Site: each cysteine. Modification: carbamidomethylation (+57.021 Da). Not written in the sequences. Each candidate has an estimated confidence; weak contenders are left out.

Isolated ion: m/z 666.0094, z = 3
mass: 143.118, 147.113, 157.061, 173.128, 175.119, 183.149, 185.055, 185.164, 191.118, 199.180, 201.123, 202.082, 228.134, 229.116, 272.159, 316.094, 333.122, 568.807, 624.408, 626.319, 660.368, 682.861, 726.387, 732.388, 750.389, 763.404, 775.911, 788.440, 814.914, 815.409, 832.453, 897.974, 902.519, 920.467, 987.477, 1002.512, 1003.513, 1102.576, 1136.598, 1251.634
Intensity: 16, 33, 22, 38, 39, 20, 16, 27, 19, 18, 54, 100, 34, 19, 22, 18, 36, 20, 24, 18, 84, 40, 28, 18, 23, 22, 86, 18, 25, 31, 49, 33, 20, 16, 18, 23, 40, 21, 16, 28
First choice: SNMLSVIDSFNKPSTSLR - 0.99
Calculated monoisotopic mass: 1995.0095 Da
Intensity explained: 58%
Bonds covered: 9 of 17
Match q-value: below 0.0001
From protein: Uncharacterized protein (A0A7M7Q3P4)
Precursor neutral mass: 1995.006 Da
Fragment matches: 173.13 (internal-LS-CO); 175.12 (y(1)); 185.06 (b(2)-NH3); 201.12 (internal-LS); 202.08 (b(2)); 229.12 (internal-ID); 316.09 (b(3)-NH3); 333.12 (b(3)); 568.81 (y(10)++); 626.32 (y(11)++); 660.37 (y(6)); 682.86 (y(12)++); 732.39 (y(13)++); 775.91 (y(14)++); 832.45 (y(15)++); 897.97 (y(16)++); 1136.60 (y(10)); 1251.63 (y(11))

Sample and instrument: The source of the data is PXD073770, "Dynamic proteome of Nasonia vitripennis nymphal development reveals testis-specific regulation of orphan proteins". The sample derives from Nasonia vitripennis. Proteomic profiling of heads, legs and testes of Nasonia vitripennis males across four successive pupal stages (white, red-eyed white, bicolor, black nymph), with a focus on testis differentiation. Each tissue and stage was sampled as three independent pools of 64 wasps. Proteins were subjected to digestion with trypsin. The instrument was Q Exactive HF.